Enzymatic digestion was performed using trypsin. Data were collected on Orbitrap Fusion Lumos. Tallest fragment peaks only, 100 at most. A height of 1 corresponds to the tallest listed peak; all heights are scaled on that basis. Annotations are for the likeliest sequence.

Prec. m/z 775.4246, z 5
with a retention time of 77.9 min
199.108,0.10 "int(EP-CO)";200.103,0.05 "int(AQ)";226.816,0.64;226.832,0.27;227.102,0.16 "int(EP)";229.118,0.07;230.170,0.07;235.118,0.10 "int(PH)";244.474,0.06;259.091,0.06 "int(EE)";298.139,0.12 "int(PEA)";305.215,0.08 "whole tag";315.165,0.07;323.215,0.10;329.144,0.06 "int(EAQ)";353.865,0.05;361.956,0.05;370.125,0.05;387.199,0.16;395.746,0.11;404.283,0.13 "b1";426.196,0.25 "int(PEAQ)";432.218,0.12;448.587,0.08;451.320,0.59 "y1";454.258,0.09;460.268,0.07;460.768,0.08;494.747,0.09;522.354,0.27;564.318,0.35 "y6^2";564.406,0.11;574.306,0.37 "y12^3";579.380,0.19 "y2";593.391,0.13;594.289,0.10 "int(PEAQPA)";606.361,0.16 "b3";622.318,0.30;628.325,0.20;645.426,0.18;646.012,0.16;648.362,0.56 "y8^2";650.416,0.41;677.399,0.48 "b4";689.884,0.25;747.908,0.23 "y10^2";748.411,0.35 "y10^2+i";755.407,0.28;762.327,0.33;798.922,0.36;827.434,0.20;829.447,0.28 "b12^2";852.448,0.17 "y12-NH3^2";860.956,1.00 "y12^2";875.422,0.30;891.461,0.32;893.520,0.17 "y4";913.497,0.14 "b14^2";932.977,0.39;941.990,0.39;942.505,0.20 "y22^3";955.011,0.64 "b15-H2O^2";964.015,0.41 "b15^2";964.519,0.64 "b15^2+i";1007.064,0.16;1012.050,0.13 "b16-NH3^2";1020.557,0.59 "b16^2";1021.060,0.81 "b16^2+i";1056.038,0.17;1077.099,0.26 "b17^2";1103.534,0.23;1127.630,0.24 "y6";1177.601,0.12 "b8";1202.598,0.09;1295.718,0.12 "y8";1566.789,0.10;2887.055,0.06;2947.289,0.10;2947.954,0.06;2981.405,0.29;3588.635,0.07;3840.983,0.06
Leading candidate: (+304.21)-VMAAIEEEPVRQPATLIPEAQPAPHQWQK(+304.21)
Reliability: 99%
PTMs: a TMTpro tag on the N-terminus and a TMTpro tag on K29
Elemental formula: C162[13C]14H280N42[15N]4O49S
Calculated monoisotopic mass: 3872.0904 Da
Error: -1.0 ppm